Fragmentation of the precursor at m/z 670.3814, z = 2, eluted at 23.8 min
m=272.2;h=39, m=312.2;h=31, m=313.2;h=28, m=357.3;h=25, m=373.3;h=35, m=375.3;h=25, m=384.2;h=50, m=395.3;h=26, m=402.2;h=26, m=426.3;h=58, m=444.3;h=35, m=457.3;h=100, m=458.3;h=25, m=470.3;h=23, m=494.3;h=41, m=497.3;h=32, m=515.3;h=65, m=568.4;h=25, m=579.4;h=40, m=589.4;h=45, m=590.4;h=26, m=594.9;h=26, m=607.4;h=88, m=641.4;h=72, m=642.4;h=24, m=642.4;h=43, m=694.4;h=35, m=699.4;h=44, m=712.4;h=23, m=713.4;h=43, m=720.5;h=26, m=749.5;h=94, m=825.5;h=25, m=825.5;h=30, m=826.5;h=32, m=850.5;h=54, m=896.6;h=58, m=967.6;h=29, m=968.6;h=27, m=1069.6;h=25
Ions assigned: y4 at 457.3 | y6 at 641.4 | b6 at 515.3 | y9 at 896.6 | b5-H2O at 426.3 | b8 at 699.4 | b3 at 272.2 | b4 at 373.3 | b5 at 444.3 | b6-H2O at 497.3 | y8 at 825.5 | y10 at 967.6 | y4 isotope at 458.3 | y6 isotope at 642.4 | y7 at 712.4
Sequence: SAITAALAIAHTIS [99%]
Molecular formula: C59H102N16O19
Precursor mass error: -1.8 ppm
Share of listed intensity explained: 42%
Bonds covered: 7 of 13
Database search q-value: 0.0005
Protein's organism: Saccharomyces cerevisiae

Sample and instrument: The specimen is from Saccharomyces cerevisiae. Vacuoles isolated from stationary-phase yeast cells; label-free LC-MS/MS acquired on Orbitrap Eclipse and timsTOF Pro for cross-validation. The sample: strain: BY4741; material: isolated vacuoles; genotype: vps35 deletion; time: stationary phase. Digestion enzyme: trypsin. Low-resolution MS/MS; allow 0.5 m/z on fragment masses.